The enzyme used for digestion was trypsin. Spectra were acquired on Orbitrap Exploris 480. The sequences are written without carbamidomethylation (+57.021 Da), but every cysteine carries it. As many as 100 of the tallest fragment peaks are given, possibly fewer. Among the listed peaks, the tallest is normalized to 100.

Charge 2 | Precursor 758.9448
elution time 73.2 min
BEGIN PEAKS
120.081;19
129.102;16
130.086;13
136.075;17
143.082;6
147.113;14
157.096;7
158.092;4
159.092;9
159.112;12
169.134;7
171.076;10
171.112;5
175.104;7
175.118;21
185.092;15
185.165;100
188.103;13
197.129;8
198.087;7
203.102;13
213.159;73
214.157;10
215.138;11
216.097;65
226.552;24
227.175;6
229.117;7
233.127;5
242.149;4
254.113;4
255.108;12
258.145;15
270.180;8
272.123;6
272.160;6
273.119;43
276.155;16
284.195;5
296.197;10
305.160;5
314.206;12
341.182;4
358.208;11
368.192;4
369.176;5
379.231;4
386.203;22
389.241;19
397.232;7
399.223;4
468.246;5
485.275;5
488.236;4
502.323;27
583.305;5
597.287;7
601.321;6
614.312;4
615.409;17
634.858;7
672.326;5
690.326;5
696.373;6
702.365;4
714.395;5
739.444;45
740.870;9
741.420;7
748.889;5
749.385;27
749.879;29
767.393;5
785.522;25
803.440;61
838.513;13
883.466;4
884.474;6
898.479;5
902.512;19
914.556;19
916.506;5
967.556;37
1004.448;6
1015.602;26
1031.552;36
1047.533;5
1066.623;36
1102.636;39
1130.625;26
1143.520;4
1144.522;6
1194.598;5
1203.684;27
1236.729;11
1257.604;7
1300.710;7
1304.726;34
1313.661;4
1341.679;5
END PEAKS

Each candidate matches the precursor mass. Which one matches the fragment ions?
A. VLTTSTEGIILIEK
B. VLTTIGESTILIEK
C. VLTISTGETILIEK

The answer is A. Matched b and y ions by option: 13 for A, 11 for B and 10 for C.

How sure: 99%
Matched peaks:
- 147.11: y1
- 276.16: y2
- 389.24: y3
- 502.32: y4
- 615.41: y5
- 785.52: y7
- 914.56: y8
- 1015.60: y9
- 1102.64: y10
- 1203.68: y11
- 1304.73: y12
- 213.16: b2
- 314.21: b3
- 129.10: y1-18
- 130.09: y1-17
- 258.15: y2-18
- 296.20: b3-18
- 884.47: b9-18
- 185.17: a2
- 284.20: internal GII
Probable second peptide in the scan: NTGLVEVPM(ox)GITLR/2 at m/z 758.41, with y1 175.12, b2 216.10, b3 273.12, b4 386.20, b5 485.28, b6 614.31, y7 803.44, y8 902.51, y9 1031.55, y10 1130.63